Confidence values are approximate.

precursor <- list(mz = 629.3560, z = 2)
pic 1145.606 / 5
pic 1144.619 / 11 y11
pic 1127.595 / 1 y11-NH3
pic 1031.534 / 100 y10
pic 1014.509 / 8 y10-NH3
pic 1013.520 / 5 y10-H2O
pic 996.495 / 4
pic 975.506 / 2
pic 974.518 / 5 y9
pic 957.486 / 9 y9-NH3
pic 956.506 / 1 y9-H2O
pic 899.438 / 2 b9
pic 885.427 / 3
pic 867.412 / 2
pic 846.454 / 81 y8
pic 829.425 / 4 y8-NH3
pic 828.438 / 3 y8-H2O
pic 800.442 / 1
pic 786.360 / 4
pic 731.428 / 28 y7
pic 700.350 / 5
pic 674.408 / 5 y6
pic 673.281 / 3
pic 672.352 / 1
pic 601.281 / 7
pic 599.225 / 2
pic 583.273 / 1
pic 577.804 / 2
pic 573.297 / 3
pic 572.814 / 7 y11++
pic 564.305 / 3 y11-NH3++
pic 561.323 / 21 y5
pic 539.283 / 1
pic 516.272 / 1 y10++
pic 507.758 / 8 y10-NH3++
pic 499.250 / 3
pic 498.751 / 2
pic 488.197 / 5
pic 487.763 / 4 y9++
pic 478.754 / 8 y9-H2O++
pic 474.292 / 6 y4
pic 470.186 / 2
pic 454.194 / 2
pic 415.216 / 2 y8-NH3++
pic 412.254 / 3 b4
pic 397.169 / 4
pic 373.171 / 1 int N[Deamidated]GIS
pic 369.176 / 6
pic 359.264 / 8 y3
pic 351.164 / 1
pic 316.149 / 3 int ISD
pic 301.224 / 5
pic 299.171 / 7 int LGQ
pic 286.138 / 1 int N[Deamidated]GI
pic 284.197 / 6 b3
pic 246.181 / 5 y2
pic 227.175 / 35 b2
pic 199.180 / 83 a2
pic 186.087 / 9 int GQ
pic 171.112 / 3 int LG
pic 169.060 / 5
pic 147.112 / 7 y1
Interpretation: ILGQN[Deamidated]GISDLVK, probability 99%
Modified residues: deamidation on N5
Calculated monoisotopic mass: 1256.6976 Da
Precursor mass error: -0.1 ppm
Intensity explained: 86%
Bond coverage: 11 of 11
Neutral mass: 1256.697 Da

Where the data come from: Taxon: Homo sapiens. Tandem mass spectra were obtained by HCD.